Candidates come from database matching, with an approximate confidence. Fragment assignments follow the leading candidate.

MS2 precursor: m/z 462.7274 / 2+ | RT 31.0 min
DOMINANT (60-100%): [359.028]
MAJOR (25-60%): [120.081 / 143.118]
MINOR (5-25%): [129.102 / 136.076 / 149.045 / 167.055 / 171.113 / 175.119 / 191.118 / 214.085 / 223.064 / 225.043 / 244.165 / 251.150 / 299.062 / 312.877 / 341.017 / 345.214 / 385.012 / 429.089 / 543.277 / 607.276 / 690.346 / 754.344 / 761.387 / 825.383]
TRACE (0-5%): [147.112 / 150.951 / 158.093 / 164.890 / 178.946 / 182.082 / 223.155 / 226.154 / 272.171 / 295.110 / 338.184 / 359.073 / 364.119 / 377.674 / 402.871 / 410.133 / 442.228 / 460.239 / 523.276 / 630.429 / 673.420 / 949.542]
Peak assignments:
- 147.112: y1+ +K
- 244.165: y2+ +P
- 345.214: y3+ +T
- 460.239: y4+ +D
- 607.276: y5+ +M[Oxidation]
- 754.344: y6+ +F
- 377.674: y6++
- 825.383: y7+ +A
- 171.113: b2+ +VA
- 129.102: y1-H2O+
- 226.154: y2-H2O+
- 442.228: y4-H2O+
- 543.277: y5-CH4SO+
- 690.346: y6-CH4SO+
- 761.387: y7-CH4SO+
- 143.118: a2+
- 364.119: M[Oxidation]DT internal
- 120.081: Imm-F
Top hit: VAFM[Oxidation]DTPK (0.99)
Mods: oxidation on M4
Elemental formula: C41H65N9O13S
Theoretical neutral mass: 923.4423 Da
Error: -2.2 ppm
Share of listed intensity explained: 43%
Bond coverage: 7 of 7
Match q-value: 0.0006
From protein: Aminopeptidase (PTSG_02947, F2U3T3)
Organism: Salpingoeca rosetta
Measured neutral mass: 923.440 Da

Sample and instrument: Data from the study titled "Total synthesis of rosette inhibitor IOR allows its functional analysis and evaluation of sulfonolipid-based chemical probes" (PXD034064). The study examines the function and protein binding partners of the bacterial sulfonolipid IOR-1A, an inhibitor of rosette formation in the choanoflagellate Salpingoeca rosetta. Synthetic photoaffinity IOR probes were applied to live cells or lysates of S. rosetta and of the bacteria Algoriphagus machipongonensis and Echinicola pacifica. After UV crosslinking, probe-bound proteins were enriched and identified by chemical proteomics. The proteins underwent trypsin digestion.